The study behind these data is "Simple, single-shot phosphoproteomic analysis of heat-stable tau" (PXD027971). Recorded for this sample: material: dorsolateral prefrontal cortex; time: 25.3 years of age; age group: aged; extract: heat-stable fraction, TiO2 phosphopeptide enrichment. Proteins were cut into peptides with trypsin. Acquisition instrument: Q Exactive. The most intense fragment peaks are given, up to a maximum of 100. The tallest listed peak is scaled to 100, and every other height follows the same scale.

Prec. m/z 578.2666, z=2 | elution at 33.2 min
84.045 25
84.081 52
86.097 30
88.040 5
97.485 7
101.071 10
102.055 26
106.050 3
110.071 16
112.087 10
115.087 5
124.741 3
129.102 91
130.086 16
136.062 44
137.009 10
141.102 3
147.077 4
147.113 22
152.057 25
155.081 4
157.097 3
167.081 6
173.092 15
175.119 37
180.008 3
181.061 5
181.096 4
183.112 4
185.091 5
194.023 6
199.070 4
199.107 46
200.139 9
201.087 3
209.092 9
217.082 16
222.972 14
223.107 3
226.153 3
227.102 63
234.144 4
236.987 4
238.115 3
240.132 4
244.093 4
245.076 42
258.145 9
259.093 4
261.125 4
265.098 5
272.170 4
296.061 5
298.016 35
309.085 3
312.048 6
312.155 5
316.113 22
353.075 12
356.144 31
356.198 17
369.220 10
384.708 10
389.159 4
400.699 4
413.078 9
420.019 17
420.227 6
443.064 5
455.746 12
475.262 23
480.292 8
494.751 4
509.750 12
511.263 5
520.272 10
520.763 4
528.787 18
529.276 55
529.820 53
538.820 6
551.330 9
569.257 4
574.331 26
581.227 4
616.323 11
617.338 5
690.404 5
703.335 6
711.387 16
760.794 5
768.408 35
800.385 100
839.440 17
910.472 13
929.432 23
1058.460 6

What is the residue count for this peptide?
10 residues in total.

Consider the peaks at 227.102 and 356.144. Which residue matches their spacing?
The observed gap, 129.042, agrees with the residue mass of glutamate (E), 129.043.

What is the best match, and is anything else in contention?
1. PEEPSSPQER, probability 99%

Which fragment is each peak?
- E-H2O immonium, 84.045
- Q immonium, 101.071
- E immonium, 102.055
- R-NH3 immonium, 112.087
- y1, 175.119
- a2, 199.107
- b2-H2O, 209.092
- b2, 227.102
- b3, 356.144
- y7^2, 400.699
- y4-H2O, 511.263
- y4, 529.276
- precursor-H2O^2, 569.257
- y6, 703.335
- y7, 800.385
- y8, 929.432
- y9, 1058.460

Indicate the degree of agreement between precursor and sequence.
Expected m/z 578.2675; deviation -1.5 ppm.

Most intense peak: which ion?
What appears at m/z 800.385 is y7, namely the last 7 residues (PSSPQER), charge 1+.

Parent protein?
Microtubule-associated protein 2 (Map2, P15146, Rattus norvegicus), residues 652 to 661; number of other genes with the same peptide: 2.